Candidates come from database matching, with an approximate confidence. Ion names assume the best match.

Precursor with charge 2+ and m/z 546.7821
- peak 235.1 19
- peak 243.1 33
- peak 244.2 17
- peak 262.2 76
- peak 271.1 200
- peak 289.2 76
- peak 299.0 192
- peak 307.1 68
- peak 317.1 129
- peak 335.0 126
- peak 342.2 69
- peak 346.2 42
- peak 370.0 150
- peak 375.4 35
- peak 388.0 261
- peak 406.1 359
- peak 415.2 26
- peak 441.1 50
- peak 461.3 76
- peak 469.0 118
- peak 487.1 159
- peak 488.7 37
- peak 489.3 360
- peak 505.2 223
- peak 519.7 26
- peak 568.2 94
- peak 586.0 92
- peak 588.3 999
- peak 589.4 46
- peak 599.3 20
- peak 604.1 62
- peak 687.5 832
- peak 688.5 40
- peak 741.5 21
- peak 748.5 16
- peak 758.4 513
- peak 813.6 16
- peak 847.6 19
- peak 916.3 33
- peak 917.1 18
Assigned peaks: 588.3 -> y5, 687.5 -> y6, 758.4 -> y7, 489.3 -> y4, 406.1 -> b3, 505.2 -> b4, 487.1 -> b4-H2O, 317.1 -> b2-H2O, 335.0 -> b2, 262.2 -> y2, 461.3 -> y8(2+), 307.1 -> a2, 589.4 -> y5 isotope, 688.5 -> y6 isotope, 375.4 -> y3, 741.5 -> y7-NH3
Putative peptide: [Acetyl]-EYAVVNLDK
Confidence in the match: 80%
Close rivals: none of these (prob. 20%)
Measured neutral mass: 1091.550 Da

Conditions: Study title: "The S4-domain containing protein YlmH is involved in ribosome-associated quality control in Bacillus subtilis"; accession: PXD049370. The biological material was derived from Bacillus subtilis subsp. subtilis str. 168. Sample details: strain: 168; material: cells; medium: LB; extract: anti-FLAG affinity pull-down, in-gel tryptic digest. The protease used was trypsin. Source instrument: Q Exactive Plus. MS2 resolution: low (0.5 m/z tolerance).